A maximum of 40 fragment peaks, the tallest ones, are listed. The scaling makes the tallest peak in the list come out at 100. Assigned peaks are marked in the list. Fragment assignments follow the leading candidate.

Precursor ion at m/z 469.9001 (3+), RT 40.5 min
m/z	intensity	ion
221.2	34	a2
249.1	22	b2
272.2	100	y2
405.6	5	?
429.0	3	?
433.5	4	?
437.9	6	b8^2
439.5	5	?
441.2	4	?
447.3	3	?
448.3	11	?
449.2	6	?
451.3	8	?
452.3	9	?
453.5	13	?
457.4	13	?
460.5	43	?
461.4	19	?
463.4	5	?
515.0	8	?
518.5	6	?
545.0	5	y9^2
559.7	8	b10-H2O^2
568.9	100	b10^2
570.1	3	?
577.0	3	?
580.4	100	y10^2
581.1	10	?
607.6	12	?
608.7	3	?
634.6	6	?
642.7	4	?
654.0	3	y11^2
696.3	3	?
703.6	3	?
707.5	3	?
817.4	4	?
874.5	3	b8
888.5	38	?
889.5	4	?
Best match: TFAEKPAEFDPR
Reliability: 99%
Formula: C64H94N16O20; Explained intensity: 60%; Backbone bonds with an ion: 5 of 11; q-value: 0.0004; Source protein: Class II fructose-1,6-bisphosphate aldolase (fda, A0A0P0FIY7); Residues: 293-304; Protein's organism: Bacteroides thetaiotaomicron; Precursor neutral mass: 1406.678 Da; Order not shown by the fragments: E4-E8, F9-D10, P11-R12

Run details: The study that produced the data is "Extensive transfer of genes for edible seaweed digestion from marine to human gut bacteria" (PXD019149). The sample analysed here came from Bacteroides thetaiotaomicron. Conditions of this sample: strain: 3731. Enzyme: trypsin. Acquired on LTQ Orbitrap Classic with CID. The fragment scans are low resolution (about ±0.5 m/z).